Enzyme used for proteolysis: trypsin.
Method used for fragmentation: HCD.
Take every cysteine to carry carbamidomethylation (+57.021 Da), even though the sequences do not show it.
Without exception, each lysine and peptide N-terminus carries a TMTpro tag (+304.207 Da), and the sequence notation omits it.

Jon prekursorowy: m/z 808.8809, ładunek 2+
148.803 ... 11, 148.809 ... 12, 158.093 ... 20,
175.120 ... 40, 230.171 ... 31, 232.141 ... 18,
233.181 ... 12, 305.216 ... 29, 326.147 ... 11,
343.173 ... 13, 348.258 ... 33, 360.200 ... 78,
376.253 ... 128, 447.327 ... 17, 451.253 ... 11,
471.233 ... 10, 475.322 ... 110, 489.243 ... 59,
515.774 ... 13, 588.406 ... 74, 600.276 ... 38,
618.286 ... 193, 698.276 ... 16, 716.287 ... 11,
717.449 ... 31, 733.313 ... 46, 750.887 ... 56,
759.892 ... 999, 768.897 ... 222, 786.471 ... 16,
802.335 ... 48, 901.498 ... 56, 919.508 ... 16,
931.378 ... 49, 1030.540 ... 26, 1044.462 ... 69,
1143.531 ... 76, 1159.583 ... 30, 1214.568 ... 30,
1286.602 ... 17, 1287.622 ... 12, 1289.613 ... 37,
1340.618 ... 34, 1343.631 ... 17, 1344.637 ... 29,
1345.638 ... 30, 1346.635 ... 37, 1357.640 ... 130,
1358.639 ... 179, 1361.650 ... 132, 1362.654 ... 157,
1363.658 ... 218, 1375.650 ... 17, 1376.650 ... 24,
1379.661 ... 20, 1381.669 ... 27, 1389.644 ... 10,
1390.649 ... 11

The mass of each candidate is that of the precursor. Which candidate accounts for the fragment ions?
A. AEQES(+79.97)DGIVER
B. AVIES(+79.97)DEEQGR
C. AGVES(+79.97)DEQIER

Option B.

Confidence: secure
Fragment assignments: y1-17 = 158.093 | y1 = 175.120 | y2 = 232.141 | tag ion = 305.216 | y3-17 = 343.173 | a1 = 348.258 | y3 = 360.200 | b1 = 376.253 | a2 = 447.327 | y4-18 = 471.233 | b2 = 475.322 | y4 = 489.243 | b3 = 588.406 | y5-18 = 600.276 | y5 = 618.286 | y6-17 = 716.287 | b4 = 717.449 | y6 = 733.313 | precursor-98^2 = 759.892 | b5-98 = 786.471 | y7-98 = 802.335 | b6-98 = 901.498 | y8-98 = 931.378 | b7-98 = 1030.540 | y9-98 = 1044.462 | y10-98 = 1143.531 | b8-98 = 1159.583